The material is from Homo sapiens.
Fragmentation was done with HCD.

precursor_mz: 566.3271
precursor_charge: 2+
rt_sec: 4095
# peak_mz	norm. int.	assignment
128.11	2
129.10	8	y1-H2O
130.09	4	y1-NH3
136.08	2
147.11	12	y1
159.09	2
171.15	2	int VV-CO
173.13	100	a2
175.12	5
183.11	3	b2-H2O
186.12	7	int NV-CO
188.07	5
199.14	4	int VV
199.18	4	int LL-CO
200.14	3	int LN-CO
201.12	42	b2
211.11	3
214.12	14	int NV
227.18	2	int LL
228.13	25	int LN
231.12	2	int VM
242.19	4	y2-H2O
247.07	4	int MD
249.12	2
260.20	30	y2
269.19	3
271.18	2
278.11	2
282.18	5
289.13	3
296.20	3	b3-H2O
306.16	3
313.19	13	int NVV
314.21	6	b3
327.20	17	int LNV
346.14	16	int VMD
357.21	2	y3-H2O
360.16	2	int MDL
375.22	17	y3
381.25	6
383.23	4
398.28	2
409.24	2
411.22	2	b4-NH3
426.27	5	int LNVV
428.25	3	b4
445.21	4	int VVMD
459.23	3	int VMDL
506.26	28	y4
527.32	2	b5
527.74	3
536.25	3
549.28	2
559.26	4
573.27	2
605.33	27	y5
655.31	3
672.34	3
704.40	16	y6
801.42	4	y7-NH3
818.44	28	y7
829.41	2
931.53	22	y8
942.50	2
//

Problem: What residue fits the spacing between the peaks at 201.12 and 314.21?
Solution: The gap is 113.09, which matches leucine or isoleucine (L/I), residue mass 113.08.

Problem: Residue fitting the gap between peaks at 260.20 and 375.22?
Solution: Gap 115.02: aspartate (D), residue mass 115.03.

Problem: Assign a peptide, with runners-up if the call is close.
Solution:
* SLLNVVMDLK 99%

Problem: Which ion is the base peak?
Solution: Peak m/z 173.13 -> a2: the first 2 residues (SL), charge 1+, minus CO.

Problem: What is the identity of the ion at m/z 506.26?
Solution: m/z 506.26 = y4; the last 4 residues (MDLK), charge 1+.

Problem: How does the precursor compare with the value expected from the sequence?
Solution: The theoretical value, m/z 566.3257, yields a relative error of +2.4 ppm.